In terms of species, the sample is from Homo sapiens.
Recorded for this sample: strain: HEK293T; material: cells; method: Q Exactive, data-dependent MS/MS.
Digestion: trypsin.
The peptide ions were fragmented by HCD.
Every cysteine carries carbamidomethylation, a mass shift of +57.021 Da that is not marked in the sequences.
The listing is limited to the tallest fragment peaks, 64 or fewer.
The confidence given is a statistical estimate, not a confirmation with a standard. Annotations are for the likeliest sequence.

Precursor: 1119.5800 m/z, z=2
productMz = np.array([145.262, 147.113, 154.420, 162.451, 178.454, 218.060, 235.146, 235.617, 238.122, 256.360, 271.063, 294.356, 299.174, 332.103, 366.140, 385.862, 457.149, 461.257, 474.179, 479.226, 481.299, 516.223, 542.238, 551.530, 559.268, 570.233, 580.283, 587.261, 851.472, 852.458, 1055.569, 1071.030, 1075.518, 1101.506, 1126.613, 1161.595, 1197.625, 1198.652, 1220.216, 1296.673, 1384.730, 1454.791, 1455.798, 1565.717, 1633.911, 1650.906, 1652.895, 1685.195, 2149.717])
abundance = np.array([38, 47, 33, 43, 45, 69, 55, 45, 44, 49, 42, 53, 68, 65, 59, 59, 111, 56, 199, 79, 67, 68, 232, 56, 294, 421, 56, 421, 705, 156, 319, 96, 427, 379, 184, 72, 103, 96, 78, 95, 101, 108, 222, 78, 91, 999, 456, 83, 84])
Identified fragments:
- 147.113: y1
- 218.060: internal GC
- 299.174: internal VAAG
- 332.103: internal GCN
- 457.149: b5-NH3
- 474.179: b5
- 559.268: a6
- 570.233: b6-NH3
- 587.261: b6
- 851.472: y8
- 1055.569: y10
- 1126.613: y11
- 1197.625: y12
- 1454.791: y15
- 1455.798: y15 isotope
- 1650.906: y17
Match: AAGCNIPVASVAAGFPAGQTHLK with an M+1 precursor - 0.90
Chemical formula: C98H157N29O29S | Monoisotopic mass: 2236.1423 Da | Explained intensity: 56% | Backbone bonds with an ion: 8 of 22 | From protein: Deoxyribose-phosphate aldolase (DERA, Q9Y315) | Protein positions: 115-137 | Taxon: Homo sapiens